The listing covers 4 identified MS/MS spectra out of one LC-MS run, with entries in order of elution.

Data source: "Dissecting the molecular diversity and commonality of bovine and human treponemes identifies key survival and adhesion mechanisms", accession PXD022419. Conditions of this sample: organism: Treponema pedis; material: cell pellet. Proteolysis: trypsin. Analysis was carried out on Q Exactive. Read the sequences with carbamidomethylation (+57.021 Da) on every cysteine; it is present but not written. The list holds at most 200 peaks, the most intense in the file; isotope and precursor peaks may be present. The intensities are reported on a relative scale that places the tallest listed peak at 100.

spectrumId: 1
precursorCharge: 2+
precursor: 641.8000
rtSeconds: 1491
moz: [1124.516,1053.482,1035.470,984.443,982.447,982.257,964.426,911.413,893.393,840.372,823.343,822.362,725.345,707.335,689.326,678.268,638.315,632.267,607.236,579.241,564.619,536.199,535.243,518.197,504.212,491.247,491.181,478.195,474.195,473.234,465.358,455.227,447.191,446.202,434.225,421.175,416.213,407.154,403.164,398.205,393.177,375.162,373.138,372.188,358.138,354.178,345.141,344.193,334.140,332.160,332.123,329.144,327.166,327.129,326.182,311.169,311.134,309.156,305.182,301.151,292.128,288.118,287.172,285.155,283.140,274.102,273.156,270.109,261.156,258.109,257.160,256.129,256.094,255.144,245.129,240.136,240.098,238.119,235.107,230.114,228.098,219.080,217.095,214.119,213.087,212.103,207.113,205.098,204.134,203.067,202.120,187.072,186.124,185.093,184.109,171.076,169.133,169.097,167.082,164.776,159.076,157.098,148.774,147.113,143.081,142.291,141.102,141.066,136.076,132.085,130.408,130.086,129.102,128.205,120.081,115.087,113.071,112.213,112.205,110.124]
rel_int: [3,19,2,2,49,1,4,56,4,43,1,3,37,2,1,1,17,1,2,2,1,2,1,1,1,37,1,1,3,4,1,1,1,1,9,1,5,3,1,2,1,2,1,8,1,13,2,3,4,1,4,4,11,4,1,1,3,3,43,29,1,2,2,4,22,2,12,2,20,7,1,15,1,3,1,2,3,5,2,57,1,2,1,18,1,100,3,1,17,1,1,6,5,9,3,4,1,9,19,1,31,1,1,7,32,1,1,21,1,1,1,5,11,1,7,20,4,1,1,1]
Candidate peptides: {"ASAAAADSFGETGK": "99%"}
Modifications: none
Formula: C53H83N15O22
Protein: Two-sector ATPase, V(0) subunit K (ntpK, S6A8R1)
Protein positions: 98-111
Stretches of unproven order: A1-S2
Ions assigned: int AA-CO (115.087), imm F (120.081), y1-H2O (129.102), y1-NH3 (130.086), b2-H2O (141.066), int AA (143.081), y1 (147.113), b2 (159.076), y2-H2O (186.124), int AD (187.072), a3 (202.120), int DS (203.067), y2 (204.134), int FG (205.098), int SF-CO (207.113), b3-H2O (212.103), int AAA (214.119), int SF-H2O (217.095), b3 (230.114), int SF (235.107), int ADS-H2O (256.094), int AAD (258.109), int GET-H2O (270.109), a4 (273.156), int ADS (274.102), b4-H2O (283.140), int AAAA (285.155), y3-H2O (287.172), int GET (288.118), int SFG (292.128), b4 (301.151), y3 (305.182), int AAAD (329.144), int FGE (334.140), a5 (344.193), int AADS (345.141), b5-H2O (354.178), b5 (372.188), int DSFG (407.154), y4-H2O (416.213), int ADSF (421.175), y4 (434.225), y5-H2O (473.234), y5 (491.247), y6 (638.315), y7-H2O (707.335), y7 (725.345), y8-H2O (822.362), y8-NH3 (823.343), y8 (840.372), y9-H2O (893.393), y9 (911.413), y10 (982.447), y11-H2O (1035.470), y11 (1053.482), y12 (1124.516)

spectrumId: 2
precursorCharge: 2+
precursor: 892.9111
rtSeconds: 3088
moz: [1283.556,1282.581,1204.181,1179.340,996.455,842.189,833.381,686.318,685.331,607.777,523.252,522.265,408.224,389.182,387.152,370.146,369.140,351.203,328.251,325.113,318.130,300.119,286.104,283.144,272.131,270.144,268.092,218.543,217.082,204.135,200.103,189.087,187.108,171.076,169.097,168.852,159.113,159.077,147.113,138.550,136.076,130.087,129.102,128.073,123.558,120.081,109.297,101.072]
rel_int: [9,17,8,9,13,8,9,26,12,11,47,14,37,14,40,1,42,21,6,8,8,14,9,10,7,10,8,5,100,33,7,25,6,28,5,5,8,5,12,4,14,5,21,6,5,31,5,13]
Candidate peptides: {"TDTSVSAQYFYNGFGK": "99%"}
Modifications: none
Formula: C81H113N19O27
Protein: Uncharacterized protein (TPE_1910, S6A8T4)
Protein positions: 339-354
Stretches of unproven order: T1-D2, S4-F10
Ions assigned: imm Q (101.072), imm F (120.081), y1-H2O (129.102), y1-NH3 (130.087), imm Y (136.076), y1 (147.113), int SA (159.077), y2-NH3 (187.108), a2 (189.087), int AQ (200.103), y2 (204.135), b2 (217.082), b3-H2O (300.119), b3 (318.130), y3 (351.203), b4-H2O (387.152), y4 (408.224), y5 (522.265), y6 (685.331), y15-H2O²⁺ (833.381)

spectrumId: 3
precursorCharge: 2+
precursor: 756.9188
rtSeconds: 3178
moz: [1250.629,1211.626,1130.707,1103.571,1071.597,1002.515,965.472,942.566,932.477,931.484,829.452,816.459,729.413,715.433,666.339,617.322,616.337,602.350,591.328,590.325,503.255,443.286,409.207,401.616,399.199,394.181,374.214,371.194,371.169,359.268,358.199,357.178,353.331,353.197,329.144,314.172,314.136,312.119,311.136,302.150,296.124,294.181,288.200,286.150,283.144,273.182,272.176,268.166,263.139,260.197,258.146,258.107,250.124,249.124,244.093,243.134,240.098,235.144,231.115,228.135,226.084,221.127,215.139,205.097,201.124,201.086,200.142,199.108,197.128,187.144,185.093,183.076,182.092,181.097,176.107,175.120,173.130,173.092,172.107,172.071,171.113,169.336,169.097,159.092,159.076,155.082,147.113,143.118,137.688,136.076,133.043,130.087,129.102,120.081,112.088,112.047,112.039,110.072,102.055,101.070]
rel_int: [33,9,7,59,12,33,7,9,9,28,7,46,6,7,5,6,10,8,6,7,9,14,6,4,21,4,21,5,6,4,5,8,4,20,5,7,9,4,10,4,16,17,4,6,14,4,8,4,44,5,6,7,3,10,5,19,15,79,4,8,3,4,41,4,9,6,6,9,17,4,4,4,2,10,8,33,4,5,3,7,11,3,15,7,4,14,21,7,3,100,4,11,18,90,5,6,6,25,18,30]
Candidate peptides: {"LEQAELNLNEVLK": "90%"}
Modifications: none
Formula: C66H113N17O23
Protein: Lipoprotein (TPE_0546, S5ZKE5)
Protein positions: 194-206
Stretches of unproven order: L1-E2, L6-N7, N9-E10
Ions assigned: imm Q (101.070), imm E (102.055), y1-H2O (129.102), y1-NH3 (130.087), y1 (147.113), a2 (215.139), b2 (243.134), y2 (260.197), y3 (359.268), b3 (371.194), y5 (602.350), b6-H2O (666.339), y6 (715.433), y8 (942.566), y9 (1071.597)
Probable co-eluting peptide: VYFTADSLIEAQR/2 at m/z 756.89, with y1 (175.120), b2 (263.139), y3 (374.214), y4 (503.255), y7 (816.459), y8 (931.484), y10 (1103.571)

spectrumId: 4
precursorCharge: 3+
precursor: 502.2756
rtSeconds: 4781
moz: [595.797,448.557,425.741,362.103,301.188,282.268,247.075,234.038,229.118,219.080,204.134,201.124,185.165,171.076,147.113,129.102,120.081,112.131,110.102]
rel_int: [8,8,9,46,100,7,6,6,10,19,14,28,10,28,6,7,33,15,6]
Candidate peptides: {"DMDIVFLSALVPGK": "90%"}
Modifications: none
Formula: C69H113N15O20S
Protein: proton-translocating NAD(P)(+) transhydrogenase (TPE_1738, S5ZNP3)
Protein positions: 250-263
Stretches of unproven order: D1-M2, I4-V11
Ions assigned: imm F (120.081), y1-H2O (129.102), y1 (147.113), int LS (201.124), y2 (204.134), a2 (219.080), int DI (229.118), b2 (247.075), y3 (301.188), b3 (362.103)